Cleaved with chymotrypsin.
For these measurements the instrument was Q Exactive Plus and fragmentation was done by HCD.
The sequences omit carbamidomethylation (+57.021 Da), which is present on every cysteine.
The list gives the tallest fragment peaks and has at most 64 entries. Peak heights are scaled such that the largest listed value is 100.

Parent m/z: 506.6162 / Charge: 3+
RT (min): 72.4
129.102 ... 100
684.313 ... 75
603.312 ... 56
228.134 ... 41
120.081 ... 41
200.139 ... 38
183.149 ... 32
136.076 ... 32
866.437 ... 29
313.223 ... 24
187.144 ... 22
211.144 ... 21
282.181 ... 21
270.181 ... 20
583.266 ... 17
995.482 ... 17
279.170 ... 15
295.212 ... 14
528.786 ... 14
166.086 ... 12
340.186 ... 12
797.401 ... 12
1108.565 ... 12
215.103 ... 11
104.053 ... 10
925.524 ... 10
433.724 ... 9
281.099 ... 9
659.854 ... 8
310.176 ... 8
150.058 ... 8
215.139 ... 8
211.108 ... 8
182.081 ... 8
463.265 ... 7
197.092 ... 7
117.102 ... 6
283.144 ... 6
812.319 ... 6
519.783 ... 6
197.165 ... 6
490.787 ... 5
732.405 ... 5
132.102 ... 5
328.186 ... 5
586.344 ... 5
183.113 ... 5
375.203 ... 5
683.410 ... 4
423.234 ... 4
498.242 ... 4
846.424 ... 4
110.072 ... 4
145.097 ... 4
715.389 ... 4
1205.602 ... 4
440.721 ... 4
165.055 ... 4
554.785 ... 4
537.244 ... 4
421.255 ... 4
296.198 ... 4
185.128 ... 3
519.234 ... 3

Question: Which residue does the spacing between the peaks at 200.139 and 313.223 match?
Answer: The step is 113.084; leucine or isoleucine (L/I) has residue mass 113.084 and matches it.

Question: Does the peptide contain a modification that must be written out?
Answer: The answer is no.

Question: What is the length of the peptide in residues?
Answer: Number of residues: 13.

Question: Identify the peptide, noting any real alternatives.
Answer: AKLPIEPRFGKMM (confidence 99%)

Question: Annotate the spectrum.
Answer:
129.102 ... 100 none
684.313 ... 75 none
603.312 ... 56 y_10^2+
228.134 ... 41 none
120.081 ... 41 imm. F
200.139 ... 38 b_2
183.149 ... 32 none
136.076 ... 32 none
866.437 ... 29 y_7
313.223 ... 24 b_3
187.144 ... 22 none
211.144 ... 21 none
282.181 ... 21 none
270.181 ... 20 none
583.266 ... 17 none
995.482 ... 17 y_8
279.170 ... 15 none
295.212 ... 14 b_3-H2O
528.786 ... 14 none
166.086 ... 12 none
340.186 ... 12 int. PIE
797.401 ... 12 none
1108.565 ... 12 y_9
215.103 ... 11 none
104.053 ... 10 imm. M
925.524 ... 10 none
433.724 ... 9 y_7^2+
281.099 ... 9 y_2
659.854 ... 8 y_11^2+
310.176 ... 8 none
150.058 ... 8 y_1
215.139 ... 8 none
211.108 ... 8 none
182.081 ... 8 none
463.265 ... 7 none
197.092 ... 7 none
117.102 ... 6 none
283.144 ... 6 none
812.319 ... 6 none
519.783 ... 6 none
197.165 ... 6 none
490.787 ... 5 none
732.405 ... 5 none
132.102 ... 5 none
328.186 ... 5 none
586.344 ... 5 int. PRFGK
183.113 ... 5 b_2-NH3
375.203 ... 5 none
683.410 ... 4 none
423.234 ... 4 none
498.242 ... 4 y_8^2+
846.424 ... 4 none
110.072 ... 4 none
145.097 ... 4 none
715.389 ... 4 y_12-NH3^2+
1205.602 ... 4 none
440.721 ... 4 none
165.055 ... 4 none
554.785 ... 4 y_9^2+
537.244 ... 4 none
421.255 ... 4 none
296.198 ... 4 b_3-NH3
185.128 ... 3 none
519.234 ... 3 none

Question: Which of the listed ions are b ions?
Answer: b2 and b3.